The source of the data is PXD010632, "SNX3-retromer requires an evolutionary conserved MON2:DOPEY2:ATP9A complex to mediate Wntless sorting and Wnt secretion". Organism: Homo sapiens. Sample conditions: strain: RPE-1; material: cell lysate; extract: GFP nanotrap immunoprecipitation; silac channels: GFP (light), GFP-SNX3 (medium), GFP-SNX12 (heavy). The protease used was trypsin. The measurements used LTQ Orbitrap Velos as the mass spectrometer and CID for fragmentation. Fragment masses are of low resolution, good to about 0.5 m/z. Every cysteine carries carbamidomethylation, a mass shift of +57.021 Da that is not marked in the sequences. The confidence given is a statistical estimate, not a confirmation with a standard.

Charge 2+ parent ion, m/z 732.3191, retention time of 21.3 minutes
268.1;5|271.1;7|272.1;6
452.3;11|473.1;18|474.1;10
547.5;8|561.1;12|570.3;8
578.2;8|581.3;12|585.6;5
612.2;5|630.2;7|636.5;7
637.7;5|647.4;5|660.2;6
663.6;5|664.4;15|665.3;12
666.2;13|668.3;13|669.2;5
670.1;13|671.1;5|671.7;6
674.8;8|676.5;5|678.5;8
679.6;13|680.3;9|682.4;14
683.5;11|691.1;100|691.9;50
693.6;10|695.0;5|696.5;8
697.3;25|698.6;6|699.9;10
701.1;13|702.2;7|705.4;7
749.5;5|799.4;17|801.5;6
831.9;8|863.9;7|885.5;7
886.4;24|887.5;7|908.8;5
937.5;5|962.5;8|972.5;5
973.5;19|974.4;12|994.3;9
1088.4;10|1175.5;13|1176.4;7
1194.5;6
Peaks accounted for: 271.1 -> b2-18 | 452.3 -> y4 | 473.1 -> b4-18 | 561.1 -> b5-17 | 578.2 -> b5 | 581.3 -> y5 | 668.3 -> y12^2+ | 799.4 -> y7 | 886.4 -> y8 | 887.5 -> y8 iso1 | 973.5 -> y9 | 974.4 -> y9 iso1 | 994.3 -> b9-18 | 1088.4 -> y10 | 1175.5 -> y11 | 1176.4 -> y11 iso1 | 1194.5 -> b11-18
Peptide call: QCSDSSAM[Oxidation]ESLTK[Label:2H(4)], probability 99%
Mods: oxidation on M8 and a SILAC label on K13; Error: +1.3 ppm; Protein match: Stalled ribosome sensor GCN1 (GCN1, Q92616); Residues whose order the peaks leave open: A7-M8, S10-K13